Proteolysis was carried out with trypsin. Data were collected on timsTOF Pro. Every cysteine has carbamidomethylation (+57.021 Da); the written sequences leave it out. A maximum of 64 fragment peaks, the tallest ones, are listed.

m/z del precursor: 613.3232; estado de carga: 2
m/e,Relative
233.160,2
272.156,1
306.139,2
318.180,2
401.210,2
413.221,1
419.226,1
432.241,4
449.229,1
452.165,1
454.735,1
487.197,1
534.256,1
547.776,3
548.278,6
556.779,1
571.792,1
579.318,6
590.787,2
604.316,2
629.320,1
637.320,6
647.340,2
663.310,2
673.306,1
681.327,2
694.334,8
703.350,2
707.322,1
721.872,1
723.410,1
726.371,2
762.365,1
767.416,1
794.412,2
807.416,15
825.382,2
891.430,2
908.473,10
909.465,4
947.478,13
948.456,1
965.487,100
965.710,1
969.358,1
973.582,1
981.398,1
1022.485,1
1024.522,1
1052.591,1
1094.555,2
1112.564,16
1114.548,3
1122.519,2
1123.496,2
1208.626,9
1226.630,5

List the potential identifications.
LFGTLDFIDGK 0.99

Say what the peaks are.
a2 233.160 | internal GTL 272.156 | b3 318.180 | b4-H2O 401.210 | b4 419.226 | y4 432.241 | y8(2+) 454.735 | y10-H2O(2+) 547.776 | y10-NH3(2+) 548.278 | y10(2+) 556.779 | y5 579.318 | precursor-H2O(2+) 604.316 | b6-H2O 629.320 | b6 647.340 | y6 694.334 | b7 794.412 | y7 807.416 | y8-NH3 891.430 | y8 908.473 | y9-H2O 947.478 | y9-NH3 948.456 | y9 965.487 | y10-H2O 1094.555 | y10 1112.564

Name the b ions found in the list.
b3, b4, b6 and b7.

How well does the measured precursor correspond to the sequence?
The deviation from the calculated m/z of 613.3268 is -5.9 ppm.

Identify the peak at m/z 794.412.
For m/z 794.412, the assignment is b7: the first 7 residues (LFGTLDF), charge 1+.